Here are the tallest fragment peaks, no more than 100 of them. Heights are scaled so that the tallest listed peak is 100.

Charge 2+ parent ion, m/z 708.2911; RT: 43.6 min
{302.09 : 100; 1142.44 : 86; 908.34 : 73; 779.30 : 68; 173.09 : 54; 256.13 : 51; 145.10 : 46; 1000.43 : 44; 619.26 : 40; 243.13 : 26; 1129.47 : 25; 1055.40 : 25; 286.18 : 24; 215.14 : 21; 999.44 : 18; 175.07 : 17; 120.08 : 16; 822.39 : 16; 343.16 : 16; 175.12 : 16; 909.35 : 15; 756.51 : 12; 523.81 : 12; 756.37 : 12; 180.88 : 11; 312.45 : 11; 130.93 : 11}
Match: SSVSFEC(+57.02)GEEER
Chance of being right: 99%
Modifications: carbamidomethylation on C7
Chemical formula: C56H86N16O25S
Monoisotopic mass: 1414.5671 Da
Mass error: +0.4 ppm
Backbone bonds with an ion: 7 of 11
Order not shown by the fragments: G8-E11
Ions assigned: 120.08: Imm-F | 175.07: b2 | 175.12: y1 | 256.13: b3-H2O | 343.16: b4-H2O | 619.26: y5 | 779.30: y6 | 908.34: y7 | 1055.40: y8 | 1142.44: y9

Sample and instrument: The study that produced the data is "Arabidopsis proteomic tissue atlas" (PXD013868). Species: Arabidopsis thaliana. Conditions of this sample: strain: Columbia-0; genotype: wild type. Enzymatic digestion was performed using trypsin. Acquired on Q Exactive HF with HCD.